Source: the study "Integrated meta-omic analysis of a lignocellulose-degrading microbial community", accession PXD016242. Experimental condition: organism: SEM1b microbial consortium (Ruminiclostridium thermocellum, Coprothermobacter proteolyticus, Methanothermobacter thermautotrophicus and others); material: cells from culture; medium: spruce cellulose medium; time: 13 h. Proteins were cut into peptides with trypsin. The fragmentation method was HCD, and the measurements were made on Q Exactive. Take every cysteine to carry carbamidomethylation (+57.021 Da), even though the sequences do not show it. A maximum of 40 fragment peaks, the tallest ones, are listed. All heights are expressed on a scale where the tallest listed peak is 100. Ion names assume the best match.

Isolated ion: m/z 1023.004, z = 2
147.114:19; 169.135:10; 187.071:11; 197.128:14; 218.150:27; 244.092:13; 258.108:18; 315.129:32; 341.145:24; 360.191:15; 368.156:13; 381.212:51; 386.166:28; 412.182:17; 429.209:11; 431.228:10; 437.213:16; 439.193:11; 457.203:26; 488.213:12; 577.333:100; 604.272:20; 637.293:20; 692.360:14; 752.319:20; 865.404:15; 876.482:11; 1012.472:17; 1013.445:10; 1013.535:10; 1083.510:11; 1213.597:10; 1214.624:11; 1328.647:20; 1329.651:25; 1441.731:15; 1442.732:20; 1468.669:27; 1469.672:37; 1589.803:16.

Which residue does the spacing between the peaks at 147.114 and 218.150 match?
gap=71.036; residue=alanine (A); residue mass=71.037

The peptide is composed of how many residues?
The peptide is 20 residues long.

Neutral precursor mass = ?
(m/z − 1.00728) × 2 = 2043.993 Da.

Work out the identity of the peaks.
y1 (147.114), int. PV-28 (169.135), int. GE (187.071), int. PV (197.128), y2 (218.150), int. GGE (244.092), int. GEA (258.108), b4 (315.129), int. PVY (360.191), b5-18 (368.156), y3 (381.212), b5 (386.166), a6 (429.209), int. PVYA (431.228), int. HALD (437.213), b6-18 (439.193), b6 (457.203), y5 (577.333), b7 (604.272), y6 (692.360), y8 (876.482), y9 (1013.535), y12 (1328.647), y12+i (1329.651), y13 (1441.731), y13+i (1442.732), b15 (1468.669), b15+i (1469.672)

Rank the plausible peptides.
* AGGEAAFIDAEHALDPVYAK, 99%